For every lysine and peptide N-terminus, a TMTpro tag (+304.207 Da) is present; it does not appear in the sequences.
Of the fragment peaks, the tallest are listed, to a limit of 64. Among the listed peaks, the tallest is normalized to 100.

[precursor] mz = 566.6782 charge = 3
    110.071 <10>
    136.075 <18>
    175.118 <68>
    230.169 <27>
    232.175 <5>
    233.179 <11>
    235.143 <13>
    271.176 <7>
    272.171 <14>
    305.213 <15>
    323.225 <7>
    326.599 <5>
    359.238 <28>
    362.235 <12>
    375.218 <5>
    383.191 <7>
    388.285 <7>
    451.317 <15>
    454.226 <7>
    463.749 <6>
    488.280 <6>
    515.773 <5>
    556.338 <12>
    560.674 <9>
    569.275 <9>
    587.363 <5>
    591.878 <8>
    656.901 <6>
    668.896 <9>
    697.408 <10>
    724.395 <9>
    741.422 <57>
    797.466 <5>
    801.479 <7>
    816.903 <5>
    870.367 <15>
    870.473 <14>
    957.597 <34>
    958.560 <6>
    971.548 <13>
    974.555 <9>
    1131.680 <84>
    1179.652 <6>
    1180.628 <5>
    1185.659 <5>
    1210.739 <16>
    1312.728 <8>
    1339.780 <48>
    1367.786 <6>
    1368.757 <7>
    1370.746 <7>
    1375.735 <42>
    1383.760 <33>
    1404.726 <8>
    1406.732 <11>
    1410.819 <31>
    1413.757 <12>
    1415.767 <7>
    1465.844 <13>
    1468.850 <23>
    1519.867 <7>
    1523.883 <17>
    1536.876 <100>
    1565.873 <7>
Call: GYKPGVEAIR
Certainty: confident, 99%
Alternative assignments: none close
Mods: only the fixed ones
Mass error: +0.4 ppm
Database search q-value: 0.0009
Protein's organism: Mus musculus
Neutral mass: 1697.013 Da
Order not fixed by the main ion series: P4-G5
Fragment ions: 136.075 -> Y immonium, 175.118 -> y1, 271.176 -> y2-NH3, 305.213 -> tag ion, 359.238 -> y3, 362.235 -> b1, 383.191 -> internal PGVE, 454.226 -> internal PGVEA, 488.280 -> y4, 556.338 -> b5^2, 560.674 -> p-H2O^3, 587.363 -> y8^2, 668.896 -> y9^2, 724.395 -> y7-NH3, 741.422 -> y7, 957.597 -> b3, 1210.739 -> b6, 1339.780 -> b7, 1410.819 -> b8

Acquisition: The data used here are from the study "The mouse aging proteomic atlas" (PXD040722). The specimen is from Mus musculus. Experimental condition: strain: C57BL/6J; genotype: wild type; mixed in run: ages 6, 15, 24 and 30 months. Cleavage enzyme: trypsin. The instrument in this experiment was Orbitrap Fusion Lumos.